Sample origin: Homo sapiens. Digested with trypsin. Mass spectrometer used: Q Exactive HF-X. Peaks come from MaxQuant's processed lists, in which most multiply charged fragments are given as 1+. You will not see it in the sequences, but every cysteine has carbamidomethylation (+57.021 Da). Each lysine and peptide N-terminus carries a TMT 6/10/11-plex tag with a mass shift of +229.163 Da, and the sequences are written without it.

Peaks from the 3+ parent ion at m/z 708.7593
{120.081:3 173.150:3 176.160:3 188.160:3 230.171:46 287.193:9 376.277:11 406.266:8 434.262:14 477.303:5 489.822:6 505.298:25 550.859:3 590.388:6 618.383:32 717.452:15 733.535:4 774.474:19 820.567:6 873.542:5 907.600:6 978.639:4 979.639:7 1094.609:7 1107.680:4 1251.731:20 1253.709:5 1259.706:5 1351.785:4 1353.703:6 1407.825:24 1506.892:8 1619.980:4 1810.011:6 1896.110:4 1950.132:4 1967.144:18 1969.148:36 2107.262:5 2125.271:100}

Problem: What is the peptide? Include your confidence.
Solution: GFALVGVGSEASSKK
Match probability: 0.99

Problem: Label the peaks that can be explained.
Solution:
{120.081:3[imm F] 173.150:3[unknown] 176.160:3[unknown] 188.160:3[unknown] 230.171:46[tag ion] 287.193:9[b1] 376.277:11[y1] 406.266:8[a2] 434.262:14[b2] 477.303:5[a3] 489.822:6[y5(2+)] 505.298:25[b3] 550.859:3[unknown] 590.388:6[a4] 618.383:32[b4] 717.452:15[b5] 733.535:4[y2] 774.474:19[b6] 820.567:6[y3] 873.542:5[b7] 907.600:6[y4] 978.639:4[y5] 979.639:7[unknown] 1094.609:7[unknown] 1107.680:4[y6] 1251.731:20[y8] 1253.709:5[unknown] 1259.706:5[unknown] 1351.785:4[unknown] 1353.703:6[unknown] 1407.825:24[y10] 1506.892:8[y11] 1619.980:4[y12] 1810.011:6[unknown] 1896.110:4[unknown] 1950.132:4[unknown] 1967.144:18[unknown] 1969.148:36[unknown] 2107.262:5[unknown] 2125.271:100[unknown]}

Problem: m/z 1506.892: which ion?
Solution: m/z 1506.892 is due to y11, that is, the last 11 residues (VGVGSEASSKK), charge 1+.

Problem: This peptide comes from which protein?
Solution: Cleavage and polyadenylation specificity factor subunit 6 (CPSF6, Q16630), residues 125 to 139.